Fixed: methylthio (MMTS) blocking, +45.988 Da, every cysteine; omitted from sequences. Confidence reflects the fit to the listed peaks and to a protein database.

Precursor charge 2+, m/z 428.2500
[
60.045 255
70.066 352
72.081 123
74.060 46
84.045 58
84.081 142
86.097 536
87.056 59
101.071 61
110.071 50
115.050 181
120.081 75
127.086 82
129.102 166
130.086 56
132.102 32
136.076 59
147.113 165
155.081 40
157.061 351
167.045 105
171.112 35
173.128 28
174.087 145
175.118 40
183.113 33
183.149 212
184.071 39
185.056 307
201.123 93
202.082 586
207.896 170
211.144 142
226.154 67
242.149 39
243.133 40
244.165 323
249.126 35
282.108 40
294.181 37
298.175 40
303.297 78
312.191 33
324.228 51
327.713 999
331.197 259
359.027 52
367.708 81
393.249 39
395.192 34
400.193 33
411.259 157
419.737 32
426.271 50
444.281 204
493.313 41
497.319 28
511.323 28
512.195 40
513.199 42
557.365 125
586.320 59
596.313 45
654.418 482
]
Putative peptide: SNPLLSPK
Conf.: secure, 99%
Modified residues: none
Chemical formula: C38H66N10O12
Precursor error: -0.8 ppm
Intensity explained: 73%
Protein's organism: Mus musculus
Measured neutral mass: 854.485 Da
Peak labels: {"60.045": "a1+", "70.066": "immonium P", "84.081": "immonium K-NH3", "86.097": "immonium L/I", "87.056": "immonium N", "129.102": "y1-H2O+", "130.086": "y1-NH3+", "147.113": "y1+", "173.128": "internal-LS-CO", "174.087": "a2+", "183.113": "internal-LS-H2O", "183.149": "internal-PL-CO", "184.071": "b2-H2O+", "185.056": "b2-NH3+", "201.123": "internal-LS", "202.082": "b2+", "211.144": "internal-PL", "226.154": "y2-H2O+", "244.165": "y2+", "282.108": "b3-NH3+", "298.175": "internal-LSP", "324.228": "internal-PLL", "327.713": "y6++", "331.197": "y3+", "395.192": "b4-NH3+", "411.259": "internal-PLLS", "419.737": "prec-NH3++", "426.271": "y4-H2O+", "444.281": "y4+", "557.365": "y5+", "654.418": "y6+"}

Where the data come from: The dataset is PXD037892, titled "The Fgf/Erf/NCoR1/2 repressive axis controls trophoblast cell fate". This one is from Mus musculus. The sample: strain: TSGFP trophoblast stem cell line; material: trophoblast stem cells; genotype: Tbl1x-3xFlag overexpression; treatment: PD0325901; dose: 3 µM; extract: anti-FLAG co-immunoprecipitation of nuclear extract, on-bead digest; method: Q Exactive HF. Digest: trypsin. Fragmentation technique: HCD.